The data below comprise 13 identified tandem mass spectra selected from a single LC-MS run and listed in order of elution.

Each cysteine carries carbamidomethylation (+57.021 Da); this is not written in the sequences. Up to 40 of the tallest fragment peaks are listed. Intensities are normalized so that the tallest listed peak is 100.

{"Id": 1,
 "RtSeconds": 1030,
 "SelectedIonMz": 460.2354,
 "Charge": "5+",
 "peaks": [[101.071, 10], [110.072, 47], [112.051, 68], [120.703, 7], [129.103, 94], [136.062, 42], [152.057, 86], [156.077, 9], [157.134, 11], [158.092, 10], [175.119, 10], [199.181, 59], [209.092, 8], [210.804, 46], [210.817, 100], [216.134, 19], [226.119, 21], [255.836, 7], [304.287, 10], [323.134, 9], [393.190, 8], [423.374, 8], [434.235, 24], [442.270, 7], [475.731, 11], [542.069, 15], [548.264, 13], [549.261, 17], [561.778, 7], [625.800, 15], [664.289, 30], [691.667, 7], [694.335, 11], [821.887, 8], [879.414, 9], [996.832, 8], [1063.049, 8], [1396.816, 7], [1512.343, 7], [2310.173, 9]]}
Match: LIADNKPSAHGATAASKDDATSR (high)
PTMs: none
Chemical formula: C94H157N31O36
Precursor error: -0.1 ppm
Peak labels: imm(H) 110.072, y1-NH3+ 158.092, y1+ 175.119, a2+ 199.181, internal PSAH 393.190, y4+ 434.235, y9++ 475.731, y17+++ 548.264, y5+ 549.261, y11++ 561.778, y13++ 625.800, y6+ 664.289, y14++ 694.335, y17++ 821.887, y8+ 879.414

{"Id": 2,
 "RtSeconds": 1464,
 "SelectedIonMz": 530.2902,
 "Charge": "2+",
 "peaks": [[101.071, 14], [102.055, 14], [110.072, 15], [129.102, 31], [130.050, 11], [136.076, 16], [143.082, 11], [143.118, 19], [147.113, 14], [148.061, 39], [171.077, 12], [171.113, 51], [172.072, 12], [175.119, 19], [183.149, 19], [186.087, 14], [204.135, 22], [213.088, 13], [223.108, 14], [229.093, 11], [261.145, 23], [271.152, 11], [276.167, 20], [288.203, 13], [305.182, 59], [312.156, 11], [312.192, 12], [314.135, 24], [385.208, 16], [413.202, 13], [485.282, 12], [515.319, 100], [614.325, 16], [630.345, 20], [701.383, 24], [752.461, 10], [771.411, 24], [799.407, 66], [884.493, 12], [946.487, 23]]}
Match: LGSTADPITGK (very high)
PTMs: none
Chemical formula: C45H78N12O17
Precursor error: +4.8 ppm
From protein: Cytochrome c oxidase subunit (A0A1I8GM94)
Peak labels: y1-H2O+ 129.102, a2+ 143.118, y1+ 147.113, b2+ 171.113, y2+ 204.135, y3+ 305.182, internal PIT 312.192, y5+ 515.319, y6+ 630.345, y7+ 701.383, y10+ 946.487

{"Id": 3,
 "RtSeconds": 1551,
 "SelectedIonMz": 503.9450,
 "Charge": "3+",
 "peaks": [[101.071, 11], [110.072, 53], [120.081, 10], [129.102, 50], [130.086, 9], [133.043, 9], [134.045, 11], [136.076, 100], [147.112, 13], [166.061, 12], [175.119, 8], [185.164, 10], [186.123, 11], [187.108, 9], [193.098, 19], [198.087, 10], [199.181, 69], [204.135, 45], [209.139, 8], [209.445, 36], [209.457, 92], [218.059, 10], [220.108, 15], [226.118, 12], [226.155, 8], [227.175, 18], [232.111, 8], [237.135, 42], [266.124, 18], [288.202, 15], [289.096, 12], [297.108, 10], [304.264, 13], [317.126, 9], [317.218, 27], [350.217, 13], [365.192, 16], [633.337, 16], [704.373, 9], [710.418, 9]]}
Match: LLVHQSQAGCVIGK (high)
PTMs: only the fixed ones
Chemical formula: C65H112N20O19S
Precursor error: -0.1 ppm
Peak labels: imm(Q) 101.071, imm(H) 110.072, y1-H2O+ 129.102, y1-NH3+ 130.086, imm(C(cam)) 133.043, y1+ 147.112, y2-H2O+ 186.123, y2-NH3+ 187.108, a2+ 199.181, y2+ 204.135, b2+ 227.175, internal AGC 289.096, internal GCV 317.126, y3+ 317.218, internal LVH 350.217, internal VHQ 365.192, y6+ 633.337, y7+ 704.373

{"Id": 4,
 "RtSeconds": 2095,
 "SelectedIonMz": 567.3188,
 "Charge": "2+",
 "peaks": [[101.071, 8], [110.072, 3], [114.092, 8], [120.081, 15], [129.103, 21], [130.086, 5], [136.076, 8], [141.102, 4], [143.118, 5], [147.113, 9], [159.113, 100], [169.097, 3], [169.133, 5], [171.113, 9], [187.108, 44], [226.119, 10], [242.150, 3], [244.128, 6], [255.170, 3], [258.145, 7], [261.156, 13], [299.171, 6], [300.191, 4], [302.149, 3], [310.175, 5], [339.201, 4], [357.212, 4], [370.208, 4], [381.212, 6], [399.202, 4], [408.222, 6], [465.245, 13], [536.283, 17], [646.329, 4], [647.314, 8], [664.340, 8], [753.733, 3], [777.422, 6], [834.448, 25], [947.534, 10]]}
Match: SVIGLQAGFNK (very high)
PTMs: none
Chemical formula: C51H84N14O15
Precursor error: -0.9 ppm
Peak labels: imm(Q) 101.071, imm(F) 120.081, y1-H2O+ 129.103, y1-NH3+ 130.086, internal IG-CO 143.118, y1+ 147.113, a2+ 159.113, b2-H2O+ 169.097, internal IG 171.113, b2+ 187.108, internal LQ 242.150, y2-NH3+ 244.128, y2+ 261.156, internal GLQ 299.171, b3+ 300.191, b4-H2O+ 339.201, b4+ 357.212, internal GLQA 370.208, y3+ 408.222, y4+ 465.245, y5+ 536.283, y6-NH3+ 647.314, y6+ 664.340, y7+ 777.422, y8+ 834.448, y9+ 947.534

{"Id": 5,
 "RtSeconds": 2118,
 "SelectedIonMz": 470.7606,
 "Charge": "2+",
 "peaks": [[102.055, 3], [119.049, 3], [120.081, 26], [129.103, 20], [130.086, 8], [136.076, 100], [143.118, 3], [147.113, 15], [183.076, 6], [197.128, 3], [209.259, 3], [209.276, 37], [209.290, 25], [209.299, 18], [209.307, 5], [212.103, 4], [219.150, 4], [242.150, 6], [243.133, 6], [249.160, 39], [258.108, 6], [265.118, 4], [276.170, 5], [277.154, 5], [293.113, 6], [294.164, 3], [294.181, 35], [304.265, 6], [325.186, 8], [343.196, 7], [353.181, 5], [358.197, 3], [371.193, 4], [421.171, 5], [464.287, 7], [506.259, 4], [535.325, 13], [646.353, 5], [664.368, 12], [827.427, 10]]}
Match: IYEAGLFK (very high)
PTMs: none
Chemical formula: C46H69N9O12
Precursor error: +0.1 ppm
Peak labels: imm(E) 102.055, imm(F) 120.081, y1-H2O+ 129.103, y1-NH3+ 130.086, imm(Y) 136.076, y1+ 147.113, internal AGL 242.150, a2+ 249.160, internal EAG 258.108, internal YE-CO 265.118, y2-H2O+ 276.170, b2+ 277.154, internal YE 293.113, y2+ 294.181, internal EAGL 371.193, internal YEAG 421.171, y4+ 464.287, y5+ 535.325, y6-H2O+ 646.353, y6+ 664.368, y7+ 827.427

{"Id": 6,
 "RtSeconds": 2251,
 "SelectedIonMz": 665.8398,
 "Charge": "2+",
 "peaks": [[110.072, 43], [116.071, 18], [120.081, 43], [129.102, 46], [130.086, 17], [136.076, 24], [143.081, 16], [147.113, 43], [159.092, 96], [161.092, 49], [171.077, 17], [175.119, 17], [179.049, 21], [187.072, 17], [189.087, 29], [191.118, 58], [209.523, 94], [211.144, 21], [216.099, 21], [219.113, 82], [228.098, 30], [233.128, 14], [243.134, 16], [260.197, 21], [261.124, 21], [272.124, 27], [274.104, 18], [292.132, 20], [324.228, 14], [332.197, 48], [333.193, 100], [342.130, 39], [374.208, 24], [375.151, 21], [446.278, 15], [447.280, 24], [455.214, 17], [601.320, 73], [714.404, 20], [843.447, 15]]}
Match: TSGEIELPEDLK (very high)
PTMs: none
Chemical formula: C57H95N13O23
Precursor error: -1.0 ppm
Peak labels: y1-H2O+ 129.102, y1-NH3+ 130.086, y1+ 147.113, a2+ 161.092, b2-H2O+ 171.077, b2+ 189.087, b3-H2O+ 228.098, y2+ 260.197, internal SGE 274.104, internal PED 342.130, b4+ 375.151, internal LPED 455.214, y5+ 601.320, y6+ 714.404, y7+ 843.447

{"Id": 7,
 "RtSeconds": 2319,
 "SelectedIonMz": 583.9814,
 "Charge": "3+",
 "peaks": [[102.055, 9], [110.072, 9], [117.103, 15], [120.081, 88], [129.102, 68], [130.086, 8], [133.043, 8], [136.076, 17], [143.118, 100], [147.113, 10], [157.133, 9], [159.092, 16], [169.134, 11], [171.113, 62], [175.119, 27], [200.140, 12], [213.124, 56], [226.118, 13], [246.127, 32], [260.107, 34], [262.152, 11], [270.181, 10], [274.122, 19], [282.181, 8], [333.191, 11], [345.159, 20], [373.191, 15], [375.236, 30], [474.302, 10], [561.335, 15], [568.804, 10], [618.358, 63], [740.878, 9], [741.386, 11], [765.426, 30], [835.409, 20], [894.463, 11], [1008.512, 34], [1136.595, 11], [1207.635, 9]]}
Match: AVVCLAKNEFGSVISR (very high)
PTMs: only the fixed ones
Chemical formula: C76H128N22O23S
Precursor error: -1.1 ppm
Peak labels: imm(E) 102.055, imm(F) 120.081, imm(C(cam)) 133.043, a2+ 143.118, b2+ 171.113, y1+ 175.119, internal AK 200.140, internal CL-CO 246.127, internal VC 260.107, y2+ 262.152, b3+ 270.181, internal CL 274.122, internal CLA 345.159, internal VCL 373.191, y3+ 375.236, y4+ 474.302, y5+ 561.335, y10++ 568.804, y6+ 618.358, y13++ 740.878, y13++ isotope 741.386, y7+ 765.426, y8+ 894.463, y9+ 1008.512, y10+ 1136.595, y11+ 1207.635

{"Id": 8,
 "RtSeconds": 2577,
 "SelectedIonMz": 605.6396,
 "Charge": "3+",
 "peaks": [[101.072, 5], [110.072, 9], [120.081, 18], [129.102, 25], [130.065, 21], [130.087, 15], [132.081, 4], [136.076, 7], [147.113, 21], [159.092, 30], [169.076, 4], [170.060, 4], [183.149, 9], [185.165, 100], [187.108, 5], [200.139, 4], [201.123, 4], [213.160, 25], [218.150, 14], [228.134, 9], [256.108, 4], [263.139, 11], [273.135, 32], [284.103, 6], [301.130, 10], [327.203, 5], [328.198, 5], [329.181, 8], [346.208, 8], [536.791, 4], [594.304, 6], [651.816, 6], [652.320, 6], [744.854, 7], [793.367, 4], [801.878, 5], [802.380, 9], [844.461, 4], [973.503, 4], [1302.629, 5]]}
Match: VINWDDVENRLDQAK (very high)
PTMs: none
Chemical formula: C78H123N23O27
Precursor error: +0.6 ppm
Peak labels: imm(Q) 101.072, y1-H2O+ 129.102, y1-NH3+ 130.087, y1+ 147.113, imm(W) 159.092, a2+ 185.165, y2-H2O+ 200.139, y2-NH3+ 201.123, b2+ 213.160, y2+ 218.150, internal IN 228.134, internal NW-CO 273.135, internal NW 301.130, b3+ 327.203, y3-H2O+ 328.198, y3-NH3+ 329.181, y3+ 346.208, y9++ 536.791, y10++ 594.304, y11++ 651.816, y11++ isotope 652.320, y12++ 744.854, y13-NH3++ 793.367, y13++ 801.878, y13++ isotope 802.380, y7+ 844.461, y8+ 973.503, y11+ 1302.629

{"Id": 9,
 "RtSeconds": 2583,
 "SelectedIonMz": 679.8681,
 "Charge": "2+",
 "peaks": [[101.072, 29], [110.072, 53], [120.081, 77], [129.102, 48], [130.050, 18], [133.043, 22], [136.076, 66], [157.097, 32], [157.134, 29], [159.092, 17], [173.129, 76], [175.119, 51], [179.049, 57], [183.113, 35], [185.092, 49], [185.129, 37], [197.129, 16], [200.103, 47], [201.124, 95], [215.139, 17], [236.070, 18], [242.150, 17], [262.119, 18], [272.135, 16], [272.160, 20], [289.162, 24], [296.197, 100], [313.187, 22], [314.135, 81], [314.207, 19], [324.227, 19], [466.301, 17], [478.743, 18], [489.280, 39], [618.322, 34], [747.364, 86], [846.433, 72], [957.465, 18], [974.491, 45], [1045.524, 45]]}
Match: LSLAQVEETVNR (very high)
PTMs: none
Chemical formula: C57H99N17O21
Precursor error: +1.1 ppm
From protein: Uncharacterized protein (BOX15_Mlig019532g2, A0A267EVH3)
Peak labels: imm(Q) 101.072, internal LA-CO 157.134, a2+ 173.129, y1+ 175.119, b2-H2O+ 183.113, internal LA 185.129, internal AQ 200.103, b2+ 201.124, y2-NH3+ 272.135, internal SLA 272.160, y2+ 289.162, b3-H2O+ 296.197, internal LAQ 313.187, b3+ 314.207, y8-H2O++ 478.743, y4+ 489.280, y5+ 618.322, y6+ 747.364, y7+ 846.433, y8-NH3+ 957.465, y8+ 974.491, y9+ 1045.524

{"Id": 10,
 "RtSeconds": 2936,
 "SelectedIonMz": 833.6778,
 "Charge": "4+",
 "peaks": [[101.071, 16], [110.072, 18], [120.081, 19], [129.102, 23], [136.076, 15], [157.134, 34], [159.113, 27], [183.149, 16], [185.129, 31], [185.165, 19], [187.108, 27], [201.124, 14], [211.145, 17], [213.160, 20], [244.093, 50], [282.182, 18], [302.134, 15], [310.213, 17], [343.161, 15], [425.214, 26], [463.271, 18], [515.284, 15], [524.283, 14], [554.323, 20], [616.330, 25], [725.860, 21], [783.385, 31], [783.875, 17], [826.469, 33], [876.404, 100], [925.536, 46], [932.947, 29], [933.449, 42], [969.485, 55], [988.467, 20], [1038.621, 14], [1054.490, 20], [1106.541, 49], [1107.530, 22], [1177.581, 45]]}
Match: LADSKTPIVLSVDQIGEDSSVAHSVQMVYSR (very high)
PTMs: none
Chemical formula: C143H235N39O50S
Precursor error: +1.7 ppm
Peak labels: imm(Q) 101.071, imm(H) 110.072, imm(Y) 136.076, a2+ 157.134, internal SV-CO 159.113, internal PI-CO 183.149, b2+ 185.129, internal IV-CO 185.165, internal SV 187.108, internal LS 201.124, internal PI 211.145, internal IV 213.160, internal DQ 244.093, internal SVD 302.134, internal PIV 310.213, internal VDQ 343.161, y3+ 425.214, b9++ 463.271, b5+ 515.284, y4+ 524.283, b11-H2O++ 554.323, b6+ 616.330, y13++ 725.860, y6+ 783.385, b8+ 826.469, y16++ 876.404, b9+ 925.536, y17++ 932.947, y17++ isotope 933.449, y8+ 969.485, y18-NH3++ 988.467, b10+ 1038.621, y19++ 1054.490, y9+ 1106.541, y10+ 1177.581

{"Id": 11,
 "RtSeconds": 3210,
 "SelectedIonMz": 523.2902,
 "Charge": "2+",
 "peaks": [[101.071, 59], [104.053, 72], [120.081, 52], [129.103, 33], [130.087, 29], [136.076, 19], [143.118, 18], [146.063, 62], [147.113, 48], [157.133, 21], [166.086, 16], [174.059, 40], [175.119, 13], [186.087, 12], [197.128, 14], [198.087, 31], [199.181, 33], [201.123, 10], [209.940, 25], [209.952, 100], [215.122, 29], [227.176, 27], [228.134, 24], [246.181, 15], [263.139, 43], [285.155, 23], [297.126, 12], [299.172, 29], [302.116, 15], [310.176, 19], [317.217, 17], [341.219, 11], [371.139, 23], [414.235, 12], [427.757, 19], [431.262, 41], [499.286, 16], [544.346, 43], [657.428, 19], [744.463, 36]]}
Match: (+42.01)-MQSLINAVK (very high)
PTMs: acetylation on the N-terminus
Chemical formula: C45H80N12O14S
Precursor error: +2.0 ppm
Peak labels: imm(Q) 101.071, imm(M) 104.053, y1-H2O+ 129.103, y1-NH3+ 130.087, a1+ 146.063, y1+ 147.113, b1+ 174.059, internal NA 186.087, internal LI-CO 199.181, internal SL 201.123, internal LI 227.176, internal IN 228.134, y2+ 246.181, internal NAV 285.155, internal INA 299.172, b2+ 302.116, y3+ 317.217, internal LIN 341.219, b3-H2O+ 371.139, y4-NH3+ 414.235, y8-H2O++ 427.757, y4+ 431.262, y5+ 544.346, y6+ 657.428, y7+ 744.463

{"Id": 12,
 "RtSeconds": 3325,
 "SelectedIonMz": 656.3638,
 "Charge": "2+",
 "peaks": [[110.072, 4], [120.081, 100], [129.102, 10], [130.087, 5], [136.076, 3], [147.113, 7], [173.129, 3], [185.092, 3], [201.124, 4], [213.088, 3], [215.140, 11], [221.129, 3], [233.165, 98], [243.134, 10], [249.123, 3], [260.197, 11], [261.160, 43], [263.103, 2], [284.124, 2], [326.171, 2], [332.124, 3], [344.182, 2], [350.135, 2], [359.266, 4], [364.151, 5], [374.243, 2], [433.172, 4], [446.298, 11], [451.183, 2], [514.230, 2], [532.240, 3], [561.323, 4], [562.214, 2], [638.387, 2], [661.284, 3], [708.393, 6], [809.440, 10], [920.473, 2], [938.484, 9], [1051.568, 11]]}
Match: LFLETFDSVLK (very high)
PTMs: none
Chemical formula: C63H98N12O18
Precursor error: +0.6 ppm
Peak labels: imm(F) 120.081, y1-H2O+ 129.102, y1-NH3+ 130.087, y1+ 147.113, internal LE-CO 215.140, internal TF-CO 221.129, a2+ 233.165, internal LE 243.134, internal TF 249.123, y2+ 260.197, b2+ 261.160, internal FD 263.103, internal LET-H2O 326.171, internal FDS-H2O 332.124, internal LET 344.182, internal FDS 350.135, y3+ 359.266, internal TFD 364.151, b3+ 374.243, y4+ 446.298, internal TFDS 451.183, y5+ 561.323, y6+ 708.393, y7+ 809.440, y8-H2O+ 920.473, y8+ 938.484, y9+ 1051.568

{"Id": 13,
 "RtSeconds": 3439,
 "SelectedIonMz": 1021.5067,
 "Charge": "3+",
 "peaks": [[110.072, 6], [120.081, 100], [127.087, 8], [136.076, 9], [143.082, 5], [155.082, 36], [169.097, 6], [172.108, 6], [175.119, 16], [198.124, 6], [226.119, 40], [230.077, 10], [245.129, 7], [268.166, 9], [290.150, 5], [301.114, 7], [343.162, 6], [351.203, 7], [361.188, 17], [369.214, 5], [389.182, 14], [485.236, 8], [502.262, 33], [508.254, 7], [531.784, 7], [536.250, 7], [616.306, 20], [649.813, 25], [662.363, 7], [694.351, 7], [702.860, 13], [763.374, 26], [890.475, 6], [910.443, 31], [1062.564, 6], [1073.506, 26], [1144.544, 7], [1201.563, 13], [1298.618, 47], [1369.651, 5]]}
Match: AAFPGLTVGHLDTALNDAPGAYFFNPTER (high)
PTMs: none
Chemical formula: C140H204N36O42
Precursor error: +1.6 ppm
Peak labels: imm(H) 110.072, imm(F) 120.081, internal PG-CO 127.087, imm(Y) 136.076, b2+ 143.082, internal PG 155.082, internal AP 169.097, y1+ 175.119, internal APG 226.119, internal ND 230.077, internal FP 245.129, internal PGL 268.166, b3+ 290.150, internal NDA 301.114, internal LND 343.162, internal PGLT 369.214, internal PGAY 389.182, y4-NH3+ 485.236, y4+ 502.262, internal PGAYF 536.250, y5+ 616.306, y11++ 649.813, y6+ 763.374, y7+ 910.443, y8+ 1073.506, y9+ 1144.544, y10+ 1201.563, y11+ 1298.618, y12+ 1369.651

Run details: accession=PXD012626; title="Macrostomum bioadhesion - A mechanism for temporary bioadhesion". The sample comes from Macrostomum lignano. Proteins were proteolysed with trypsin. Fragmentation by HCD; spectra measured on Q Exactive.